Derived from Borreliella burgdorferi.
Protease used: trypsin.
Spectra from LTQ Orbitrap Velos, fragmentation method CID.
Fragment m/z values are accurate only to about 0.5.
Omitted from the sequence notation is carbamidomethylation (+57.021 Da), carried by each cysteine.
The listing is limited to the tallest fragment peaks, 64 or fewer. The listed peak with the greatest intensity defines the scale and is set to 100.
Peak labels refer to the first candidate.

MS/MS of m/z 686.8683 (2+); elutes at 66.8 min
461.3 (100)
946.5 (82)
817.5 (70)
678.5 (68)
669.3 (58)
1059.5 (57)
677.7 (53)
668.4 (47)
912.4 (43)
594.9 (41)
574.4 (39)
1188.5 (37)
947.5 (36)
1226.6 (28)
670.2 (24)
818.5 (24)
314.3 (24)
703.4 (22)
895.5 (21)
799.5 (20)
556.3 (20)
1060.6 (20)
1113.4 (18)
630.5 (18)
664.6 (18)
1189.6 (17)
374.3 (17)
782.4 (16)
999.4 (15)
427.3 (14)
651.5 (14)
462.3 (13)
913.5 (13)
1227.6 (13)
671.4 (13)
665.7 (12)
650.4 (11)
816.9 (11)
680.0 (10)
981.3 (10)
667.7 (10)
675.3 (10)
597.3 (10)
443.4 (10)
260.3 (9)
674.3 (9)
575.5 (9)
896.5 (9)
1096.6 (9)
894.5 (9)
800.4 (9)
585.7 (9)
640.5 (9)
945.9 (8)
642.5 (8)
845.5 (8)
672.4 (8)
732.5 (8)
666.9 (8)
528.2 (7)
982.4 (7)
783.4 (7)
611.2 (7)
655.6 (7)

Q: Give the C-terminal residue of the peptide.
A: Lysine [K].

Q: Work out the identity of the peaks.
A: y2 +LK (260.3), y3 +N (374.3), y4 +S (461.3), y5 +I (574.4), y6 +E (703.4), y7 +N (817.5), y8 +E (946.5), y9 +L (1059.5), y10 +E (1188.5), y10^2 (594.9), y11^2 +A (630.5), b3 +IAE (314.3), b4 +L (427.3), b5 +E (556.3), b7 +NE (799.5), b8 +I (912.4), b9 +S (999.4), b10 +N (1113.4), b11 +L (1226.6), b7-17 (782.4), b8-18 (894.5), b8-17 (895.5), b9-18 (981.3), b10-17 (1096.6), a5 (528.2), parent-18^2 (677.7), y4 isotope (462.3), y5 isotope (575.5), b7-17 isotope (783.4), b7 isotope (800.4), y7 isotope (818.5), b8-17 isotope (896.5), b8 isotope (913.5), y8 isotope (947.5), y9 isotope (1060.6), y10 isotope (1189.6), b11 isotope (1227.6)

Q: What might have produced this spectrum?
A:
1. IAELENEISNLK [99%]